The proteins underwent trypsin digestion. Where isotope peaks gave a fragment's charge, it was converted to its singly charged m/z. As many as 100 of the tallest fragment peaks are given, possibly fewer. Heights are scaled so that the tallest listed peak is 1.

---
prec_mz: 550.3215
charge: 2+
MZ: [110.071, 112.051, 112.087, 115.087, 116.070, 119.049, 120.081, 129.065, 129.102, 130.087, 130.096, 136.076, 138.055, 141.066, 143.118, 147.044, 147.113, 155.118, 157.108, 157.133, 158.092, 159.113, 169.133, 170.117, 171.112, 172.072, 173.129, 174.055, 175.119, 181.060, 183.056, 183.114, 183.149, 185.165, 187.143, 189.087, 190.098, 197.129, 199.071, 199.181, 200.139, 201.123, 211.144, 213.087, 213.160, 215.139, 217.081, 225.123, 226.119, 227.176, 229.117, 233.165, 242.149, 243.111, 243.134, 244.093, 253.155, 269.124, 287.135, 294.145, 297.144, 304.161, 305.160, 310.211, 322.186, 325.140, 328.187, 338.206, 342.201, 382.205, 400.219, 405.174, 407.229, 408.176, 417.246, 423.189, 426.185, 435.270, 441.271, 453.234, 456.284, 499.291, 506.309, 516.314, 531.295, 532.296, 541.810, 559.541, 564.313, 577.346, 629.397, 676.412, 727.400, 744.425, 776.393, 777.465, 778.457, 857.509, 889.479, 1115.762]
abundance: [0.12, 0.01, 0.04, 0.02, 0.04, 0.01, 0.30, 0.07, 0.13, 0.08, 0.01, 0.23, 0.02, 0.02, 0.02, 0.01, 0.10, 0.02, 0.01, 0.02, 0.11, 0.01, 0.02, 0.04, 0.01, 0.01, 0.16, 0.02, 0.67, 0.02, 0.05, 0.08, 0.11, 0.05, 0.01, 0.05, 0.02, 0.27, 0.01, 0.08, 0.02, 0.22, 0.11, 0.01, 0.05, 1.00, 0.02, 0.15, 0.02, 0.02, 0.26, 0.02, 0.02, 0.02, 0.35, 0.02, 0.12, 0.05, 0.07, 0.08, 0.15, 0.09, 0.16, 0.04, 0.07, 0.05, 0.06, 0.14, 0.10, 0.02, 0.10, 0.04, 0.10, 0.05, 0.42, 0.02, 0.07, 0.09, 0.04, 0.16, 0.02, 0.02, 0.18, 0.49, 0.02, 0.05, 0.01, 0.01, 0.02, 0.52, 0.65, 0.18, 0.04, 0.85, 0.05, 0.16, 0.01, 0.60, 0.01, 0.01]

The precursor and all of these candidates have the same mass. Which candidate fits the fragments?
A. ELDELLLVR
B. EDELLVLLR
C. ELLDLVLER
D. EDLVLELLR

Option C. Matching the b and y ions to the spectrum gives 3 for A, 1 for B, 8 for C and 1 for D.

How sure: 0.99
Peak assignments: 215.14 [a(2)], 744.43 [y(6)], 175.12 [y(1)], 629.40 [y(5)], 857.51 [y(7)], 516.31 [y(4)], 417.25 [y(3)], 243.13 [b(2)], 229.12 [internal LD], 201.12 [internal LD-CO], 453.23 [b(4)-H2O], 225.12 [b(2)-H2O], 338.21 [b(3)-H2O], 158.09 [y(1)-NH3], 342.20 [internal LLD], 400.22 [y(3)-NH3], 304.16 [y(2)], 199.18 [internal LL-CO], 287.14 [y(2)-NH3], 328.19 [internal DLV], 213.16 [internal LV], 185.17 [internal LV-CO], 112.09 [imm(R-NH3)], 727.40 [y(6)-NH3], 441.27 [internal LDLV], 227.18 [internal LL], 499.29 [y(4)-NH3], 541.81 [parent-NH3++], 157.11 [y(1)-H2O]